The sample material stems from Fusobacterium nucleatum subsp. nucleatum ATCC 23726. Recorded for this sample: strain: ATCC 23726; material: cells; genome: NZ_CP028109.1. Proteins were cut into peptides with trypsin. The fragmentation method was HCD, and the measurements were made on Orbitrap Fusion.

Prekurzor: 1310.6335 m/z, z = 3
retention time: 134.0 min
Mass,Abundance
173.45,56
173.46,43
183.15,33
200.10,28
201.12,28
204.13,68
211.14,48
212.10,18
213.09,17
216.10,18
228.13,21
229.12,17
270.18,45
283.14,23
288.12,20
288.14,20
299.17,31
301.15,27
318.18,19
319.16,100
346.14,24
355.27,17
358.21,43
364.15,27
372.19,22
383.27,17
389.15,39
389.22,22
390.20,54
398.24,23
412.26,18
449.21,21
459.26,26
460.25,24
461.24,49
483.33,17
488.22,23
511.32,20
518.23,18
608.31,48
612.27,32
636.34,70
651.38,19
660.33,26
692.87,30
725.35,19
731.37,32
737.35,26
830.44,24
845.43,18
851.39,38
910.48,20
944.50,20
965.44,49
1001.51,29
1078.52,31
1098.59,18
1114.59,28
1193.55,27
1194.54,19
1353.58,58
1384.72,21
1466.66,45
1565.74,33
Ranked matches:
* VGIIGAGTM[Oxidation]GAGIAQAFAQTEGFTVVLC[Carbamidomethyl]DINNEFAAN[Deamidated]GK | highly likely, 95%
Monoisotopic mass: 3928.8975 Da
Cleavages seen: 19 of 38
Observed mass: 3928.879 Da
Order not fixed by the main ion series: V1-I3, G5-A6, G7-G12, A14-A16, F17-V25, G38-K39
Matched peaks: int AQ = 200.10 | int TV = 201.12 | y2 = 204.13 | int IN = 228.13 | int DI = 229.12 | b3 = 270.18 | int TEG = 288.12 | int IGAG = 299.17 | y3-H2O = 301.15 | y3 = 319.16 | a4 = 355.27 | y4-H2O = 372.19 | b4 = 383.27 | int LC[Carbamidomethyl]D = 389.15 | y4 = 390.20 | y5 = 461.24 | a6 = 483.33 | int VLC[Carbamidomethyl]D = 488.22 | b6 = 511.32 | y6 = 608.31 | b8-H2O = 651.38 | y7 = 737.35 | y8 = 851.39 | y9 = 965.44 | b12 = 1001.51 | y10 = 1078.52 | b13 = 1114.59 | y11 = 1193.55 | y12 = 1353.58 | b16 = 1384.72 | y13 = 1466.66 | y14 = 1565.74